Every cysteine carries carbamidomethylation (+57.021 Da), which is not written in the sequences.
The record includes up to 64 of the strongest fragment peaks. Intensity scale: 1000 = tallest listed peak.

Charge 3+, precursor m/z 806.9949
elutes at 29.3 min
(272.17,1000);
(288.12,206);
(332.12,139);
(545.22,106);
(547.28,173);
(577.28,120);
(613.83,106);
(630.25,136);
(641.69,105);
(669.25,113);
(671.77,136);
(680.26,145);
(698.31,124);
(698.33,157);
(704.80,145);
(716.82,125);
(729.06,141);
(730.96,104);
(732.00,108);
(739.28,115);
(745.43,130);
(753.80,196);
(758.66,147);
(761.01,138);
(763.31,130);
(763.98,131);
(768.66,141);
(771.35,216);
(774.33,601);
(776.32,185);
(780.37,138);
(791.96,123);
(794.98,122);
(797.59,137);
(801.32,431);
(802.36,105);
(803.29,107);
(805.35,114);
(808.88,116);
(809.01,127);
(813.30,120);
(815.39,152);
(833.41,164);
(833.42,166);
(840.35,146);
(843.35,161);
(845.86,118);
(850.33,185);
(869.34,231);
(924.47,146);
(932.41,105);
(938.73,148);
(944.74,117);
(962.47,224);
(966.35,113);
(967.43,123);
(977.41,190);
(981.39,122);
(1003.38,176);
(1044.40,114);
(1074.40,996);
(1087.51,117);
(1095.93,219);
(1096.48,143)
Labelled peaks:
272.17  y(2)
815.39  y(7)
680.26  y(11)(2+)
981.39  y(16)(2+)
1095.93  y(18)(2+)
730.96  y(18)(3+)
763.31  y(19)(3+)
1074.40  b(18)(2+)
932.41  y(16)-H3PO4(2+)
774.33  precursor-H3PO4(3+)
801.32  precursor-NH3(3+)
Proposed sequence: MPTQSEEEKLS[+79.9663]PS[+79.9663]PTTEDPR
ID confidence: fairly confident
Other contenders: none
Elemental formula: C93H153N25O44P2S
Calculated mass: 2417.9699 Da
Precursor error: -2.9 ppm
Bond coverage: 6 of 19
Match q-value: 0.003
Species: Homo sapiens
Residues the ladder does not order: T3-Q4, S5-K9, L10-S13, P14-D18, P19-R20

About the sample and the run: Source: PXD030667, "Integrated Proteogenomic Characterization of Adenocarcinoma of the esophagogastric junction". The sample comes from Homo sapiens. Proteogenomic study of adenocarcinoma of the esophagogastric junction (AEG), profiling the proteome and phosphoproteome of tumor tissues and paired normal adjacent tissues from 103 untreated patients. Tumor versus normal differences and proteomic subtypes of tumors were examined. The digesting enzyme was trypsin. MS instrument: autoflex.